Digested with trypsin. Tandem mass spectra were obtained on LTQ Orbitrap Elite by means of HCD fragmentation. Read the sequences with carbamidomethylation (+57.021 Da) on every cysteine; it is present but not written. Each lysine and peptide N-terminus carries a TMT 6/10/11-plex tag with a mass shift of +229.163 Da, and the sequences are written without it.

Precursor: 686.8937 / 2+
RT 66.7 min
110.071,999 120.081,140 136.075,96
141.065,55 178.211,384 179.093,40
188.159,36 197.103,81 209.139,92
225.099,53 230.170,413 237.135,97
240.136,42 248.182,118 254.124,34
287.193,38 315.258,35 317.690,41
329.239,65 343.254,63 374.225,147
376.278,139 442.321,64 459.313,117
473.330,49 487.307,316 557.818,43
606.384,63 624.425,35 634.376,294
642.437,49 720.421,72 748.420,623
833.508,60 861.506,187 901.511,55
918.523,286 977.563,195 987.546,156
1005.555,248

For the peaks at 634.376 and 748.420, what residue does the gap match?
Subtraction gives 114.044, which matches the residue mass of asparagine (N) (114.043).

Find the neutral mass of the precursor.
Using (m/z − 1.00728) × 2, the mass is 1371.773 Da.

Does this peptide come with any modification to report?
Modifications to report: none.

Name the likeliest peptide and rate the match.
GSIFNLGSHVL
Estimated confidence: 0.99

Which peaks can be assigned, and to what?
  287.193 b1
  374.225 b2
  487.307 b3
  634.376 b4
  748.420 b5
  861.506 b6
  918.523 b7
  1005.555 b8
  901.511 b7-NH3
  987.546 b8-H2O
  459.313 a3
  606.384 a4
  720.421 a5
  833.508 a6
  977.563 a8
  197.103 internal SH-CO
  209.139 internal HV-CO
  225.099 internal SH
  237.135 internal HV
  110.071 imm. H
  120.081 imm. F
  230.170 tag ion